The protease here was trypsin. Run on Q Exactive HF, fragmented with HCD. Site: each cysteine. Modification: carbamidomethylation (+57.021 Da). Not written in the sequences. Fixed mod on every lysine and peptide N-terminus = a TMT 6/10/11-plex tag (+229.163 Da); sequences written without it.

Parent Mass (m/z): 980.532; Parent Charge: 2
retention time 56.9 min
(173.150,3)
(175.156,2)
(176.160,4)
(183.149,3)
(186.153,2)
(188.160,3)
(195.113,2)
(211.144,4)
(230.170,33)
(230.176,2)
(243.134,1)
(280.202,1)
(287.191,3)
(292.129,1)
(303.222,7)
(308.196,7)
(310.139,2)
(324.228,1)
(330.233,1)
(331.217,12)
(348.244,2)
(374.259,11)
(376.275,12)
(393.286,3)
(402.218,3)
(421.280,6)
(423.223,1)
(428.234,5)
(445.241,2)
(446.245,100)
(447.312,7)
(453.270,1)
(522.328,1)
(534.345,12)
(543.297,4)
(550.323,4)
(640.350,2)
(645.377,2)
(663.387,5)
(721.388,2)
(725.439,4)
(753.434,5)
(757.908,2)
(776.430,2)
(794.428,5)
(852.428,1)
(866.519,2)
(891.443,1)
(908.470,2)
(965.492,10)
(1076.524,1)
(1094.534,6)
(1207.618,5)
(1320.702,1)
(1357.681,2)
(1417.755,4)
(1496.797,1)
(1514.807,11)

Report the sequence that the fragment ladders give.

The precursor is at m/z 980.532, its charge is 2+, and its neutral mass is 1959.049 Da.

Reading the y ions from the C-terminus, with water plus a proton (19.018) as the start:
y1 376.275: +357.257 = K(+229.16)
y2 447.312: +71.037 = A
y3 534.345: +87.033 = S
y4 663.387: +129.042 = E
y5 794.428: +131.041 = M
y6 908.470: +114.042 = N
y7 965.492: +57.022 = G
y8 1094.534: +129.042 = E
y9 1207.618: +113.084 = L/I
y10 1320.702: +113.084 = L/I
y11 1417.755: +97.053 = P
y12 1514.807: +97.052 = P
Last y ion to whole peptide (MH+): 445.25 = a gap, perhaps D + T, or E + S, after taking off the terminal +229.16

Stepping through the b ions from the N-terminus, beginning from a proton (1.007):
b1 331.217: +330.210 = T with the terminal +229.16
b2 446.245: +115.028 = D
b3 543.297: +97.052 = P
b4 640.350: +97.053 = P
b5 753.434: +113.084 = L/I
b6 866.519: +113.085 = L/I

It matches TDPPIIEGNMESAK, which is 1959.039 Da by calculation. Note that the steps do not separate L from I.

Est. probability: 99%
Peak labels: 376.275 y1, 447.312 y2, 534.345 y3, 663.387 y4, 794.428 y5, 908.470 y6, 965.492 y7, 1094.534 y8, 1207.618 y9, 1320.702 y10, 1417.755 y11, 1514.807 y12, 757.908 y12++, 331.217 b1, 446.245 b2, 543.297 b3, 640.350 b4, 753.434 b5, 866.519 b6, 645.377 y4-H2O, 891.443 y6-NH3, 1076.524 y8-H2O, 1496.797 y12-H2O, 428.234 b2-H2O, 303.222 a1, 725.439 a5, 183.149 PI-CO internal, 195.113 PP internal, 211.144 PI internal, 243.134 IE internal, 308.196 PPI internal, 310.139 DPP internal, 324.228 PII internal, 421.280 PPII internal, 423.223 DPPI internal, 453.270 PIIE internal, 550.323 PPIIE internal, 230.170 intact tag